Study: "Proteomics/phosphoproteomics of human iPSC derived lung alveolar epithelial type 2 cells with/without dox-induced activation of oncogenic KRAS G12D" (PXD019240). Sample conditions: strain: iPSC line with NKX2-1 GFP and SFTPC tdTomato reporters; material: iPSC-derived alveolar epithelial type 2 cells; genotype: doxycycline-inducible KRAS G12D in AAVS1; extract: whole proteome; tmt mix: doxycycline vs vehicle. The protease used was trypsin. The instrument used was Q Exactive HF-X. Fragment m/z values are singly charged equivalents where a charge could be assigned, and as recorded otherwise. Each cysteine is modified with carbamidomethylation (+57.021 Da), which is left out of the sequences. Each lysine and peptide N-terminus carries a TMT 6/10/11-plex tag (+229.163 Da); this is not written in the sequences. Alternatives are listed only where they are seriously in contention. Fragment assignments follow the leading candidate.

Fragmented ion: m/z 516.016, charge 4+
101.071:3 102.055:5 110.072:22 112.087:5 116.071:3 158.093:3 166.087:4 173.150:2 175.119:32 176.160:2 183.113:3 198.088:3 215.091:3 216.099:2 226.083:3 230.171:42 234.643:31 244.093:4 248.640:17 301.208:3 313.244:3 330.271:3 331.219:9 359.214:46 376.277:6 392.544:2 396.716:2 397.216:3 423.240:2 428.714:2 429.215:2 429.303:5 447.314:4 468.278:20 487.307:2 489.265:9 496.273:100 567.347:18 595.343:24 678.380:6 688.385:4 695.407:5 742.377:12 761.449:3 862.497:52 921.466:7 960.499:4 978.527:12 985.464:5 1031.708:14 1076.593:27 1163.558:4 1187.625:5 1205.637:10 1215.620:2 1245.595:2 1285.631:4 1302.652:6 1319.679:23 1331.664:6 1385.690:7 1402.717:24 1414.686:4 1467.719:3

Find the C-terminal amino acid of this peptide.
It is arginine (R).

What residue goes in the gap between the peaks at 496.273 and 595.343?
Gap 99.070: valine (V), residue mass 99.068.

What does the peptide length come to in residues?
Residue count: 13.

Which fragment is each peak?
175.12 -> y_1 +R | 761.45 -> y_4 +NKD | 862.50 -> y_5 +T | 489.27 -> y_6²⁺ +D | 1076.59 -> y_7 +V | 1205.64 -> y_8 +E | 1319.68 -> y_9 +N | 359.21 -> b_1 +E | 496.27 -> b_2 +H | 248.64 -> b_2²⁺ | 595.34 -> b_3 +V | 742.38 -> b_4 +M[Oxidation] | 428.71 -> b_5²⁺ +N | 985.46 -> b_6 +E | 158.09 -> y_1-NH3 | 423.24 -> y_5-NH3²⁺ | 960.50 -> y_6-NH3 | 1187.63 -> y_8-H2O | 1302.65 -> y_9-NH3 | 1402.72 -> y_10-CH4SO | 678.38 -> b_4-CH4SO | 921.47 -> b_6-CH4SO | 331.22 -> a_1 | 468.28 -> a_2 | 567.35 -> a_3 | 198.09 -> int(TN-H2O) | 216.10 -> int(TN) | 226.08 -> int(NE-H2O) | 244.09 -> int(NE) | 688.39 -> int(DTNK) | 102.06 -> E immonium | 110.07 -> H immonium | 112.09 -> R-NH3 immonium | 230.17 -> whole tag | 429.22 -> b_5²⁺ 13C

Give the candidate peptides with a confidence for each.
EHVM[Oxidation]NEVDTNKDR
ID confidence: 0.99
Alternatives: none

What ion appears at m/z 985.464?
You are looking at b_6 at m/z 985.464, which corresponds to the first 6 residues (EHVMNE), charge 1+.

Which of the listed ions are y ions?
y1, y4, y5, y6, y7, y8 and y9.

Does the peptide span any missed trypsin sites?
1; cleavage was missed after K11.